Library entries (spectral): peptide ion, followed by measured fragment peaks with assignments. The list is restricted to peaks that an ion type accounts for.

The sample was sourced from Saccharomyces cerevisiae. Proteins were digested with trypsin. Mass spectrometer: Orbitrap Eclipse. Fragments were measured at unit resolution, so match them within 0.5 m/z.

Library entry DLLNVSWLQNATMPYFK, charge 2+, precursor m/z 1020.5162
1) (457.17 12) <y3>
2) (554.36 100) <y4>
3) (685.42 21) <y5>
4) (828.39 25) <b7>
5) (850.11 26) <y14++>
6) (1099.51 32) <y9>
7) (1212.56 20) <y10>
8) (1468.70 46) <b13-H2O or y12-NH3>
9) (1485.63 19) <y12>
10) (1486.76 57) <b13>
11) (1487.70 27) <b13 isotope>
How sure: 0.99